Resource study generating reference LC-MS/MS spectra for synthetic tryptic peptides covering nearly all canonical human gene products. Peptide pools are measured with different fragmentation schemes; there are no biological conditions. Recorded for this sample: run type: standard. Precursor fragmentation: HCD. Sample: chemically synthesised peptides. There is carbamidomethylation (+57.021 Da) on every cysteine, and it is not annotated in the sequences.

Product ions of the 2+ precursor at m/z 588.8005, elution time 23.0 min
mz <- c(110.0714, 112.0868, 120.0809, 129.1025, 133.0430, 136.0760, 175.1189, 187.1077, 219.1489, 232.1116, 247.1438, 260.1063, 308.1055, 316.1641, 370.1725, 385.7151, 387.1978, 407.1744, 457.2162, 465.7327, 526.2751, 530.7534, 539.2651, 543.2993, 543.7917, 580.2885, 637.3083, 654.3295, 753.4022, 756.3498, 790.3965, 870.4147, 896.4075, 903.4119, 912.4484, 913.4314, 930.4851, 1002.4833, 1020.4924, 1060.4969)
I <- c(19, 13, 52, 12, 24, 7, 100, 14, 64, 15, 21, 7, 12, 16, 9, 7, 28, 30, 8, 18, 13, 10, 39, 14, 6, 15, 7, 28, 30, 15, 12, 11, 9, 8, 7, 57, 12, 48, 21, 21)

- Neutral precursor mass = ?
  Using (m/z − 1.00728) × 2, the mass is 1175.586 Da.

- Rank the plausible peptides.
  1) VFCVQRPDR (99%)

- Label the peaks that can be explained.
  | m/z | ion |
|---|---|
| 112.09 | immonium R-NH3 |
| 120.08 | immonium F |
| 133.04 | immonium C(cam) |
| 175.12 | y(1) |
| 219.15 | a(2) |
| 232.11 | int CV-CO |
| 247.14 | b(2) |
| 260.11 | int CV |
| 308.11 | int FC |
| 370.17 | y(3)-NH3 |
| 385.72 | y(6)(2+) |
| 387.20 | y(3) |
| 407.17 | b(3) |
| 457.22 | y(7)-NH3(2+) |
| 465.73 | y(7)(2+) |
| 526.28 | y(4)-NH3 |
| 530.75 | y(8)-NH3(2+) |
| 539.27 | y(8)(2+) |
| 543.30 | y(4) |
| 580.29 | precursor-NH3(2+) |
| 654.33 | y(5)-NH3 |
| 753.40 | y(6)-NH3 |
| 790.40 | b(6) |
| 912.45 | y(7)-H2O |
| 913.43 | y(7)-NH3 |
| 1002.48 | b(8) |
| 1060.50 | y(8)-NH3 |